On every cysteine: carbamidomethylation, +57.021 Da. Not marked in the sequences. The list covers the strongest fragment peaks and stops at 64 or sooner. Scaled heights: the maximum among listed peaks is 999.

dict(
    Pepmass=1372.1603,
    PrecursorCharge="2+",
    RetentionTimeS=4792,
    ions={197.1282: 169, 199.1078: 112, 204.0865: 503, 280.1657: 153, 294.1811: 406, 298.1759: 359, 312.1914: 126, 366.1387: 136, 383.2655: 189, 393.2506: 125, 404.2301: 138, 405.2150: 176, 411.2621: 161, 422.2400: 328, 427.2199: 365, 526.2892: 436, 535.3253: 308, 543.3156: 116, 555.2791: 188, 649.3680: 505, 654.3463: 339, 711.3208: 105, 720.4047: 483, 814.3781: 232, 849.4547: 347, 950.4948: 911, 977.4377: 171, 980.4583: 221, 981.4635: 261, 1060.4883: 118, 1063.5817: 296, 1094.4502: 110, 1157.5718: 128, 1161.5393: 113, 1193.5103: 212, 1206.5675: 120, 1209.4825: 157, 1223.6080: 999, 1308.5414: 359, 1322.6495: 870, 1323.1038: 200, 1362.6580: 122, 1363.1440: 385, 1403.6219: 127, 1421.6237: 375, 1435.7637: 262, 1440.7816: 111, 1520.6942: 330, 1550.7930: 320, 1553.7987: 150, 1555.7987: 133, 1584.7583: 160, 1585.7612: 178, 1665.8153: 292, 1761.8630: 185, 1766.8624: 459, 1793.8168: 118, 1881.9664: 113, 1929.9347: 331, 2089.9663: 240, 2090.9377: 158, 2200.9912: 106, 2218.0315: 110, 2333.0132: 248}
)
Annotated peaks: y2 +FK (294.18); y3 +Q (422.24); y4 +L (535.33); y5 +N (649.37); y6 +A (720.40); y7 +E (849.45); y8 +T (950.49); y9 +I (1063.58); y10 +C (1223.61); y12 +IV (1435.76); y13 +D (1550.79); y14 +D (1665.82); y15 +T (1766.86); y16 +Y (1929.93); y17 +C (2089.97); y18 +Q (2218.03); b2 +VP (197.13); b3 +T (298.18); b4 +I (411.26); b5 +D (526.29); b6 +Q (654.35); b7 +C (814.38); b8 +Y (977.44); b10 +TD (1193.51); b11 +D (1308.54); b12 +I (1421.62); b13 +V (1520.69); b15 +CI (1793.82); y3-H2O (404.23); y3-NH3 (405.22); y18-NH3 (2200.99); b3-H2O (280.17); b4-H2O (393.25); b9-H2O (1060.49); b12-H2O (1403.62); a4 (383.27); prec-H2O(2+) (1363.14); int(PT) (199.11); int(PTI) (312.19); int(PTID) (427.22); int(PTIDQ) (555.28)
Sequence: VPTIDQCYTDDIVCITEANLQFK - leaning; PVTIDQCYTDDIVCITEANLQFK - doubtful
These differ by one swap of neighbours.
Measured neutral mass: 2742.306 Da

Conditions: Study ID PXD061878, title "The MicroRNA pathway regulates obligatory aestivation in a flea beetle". Source organism: Psylliodes chrysocephalus. The sample: material: whole body, adult females (pool of 4). Cleaved with trypsin. Mass spectrometer: Q Exactive. Fragmentation method: HCD.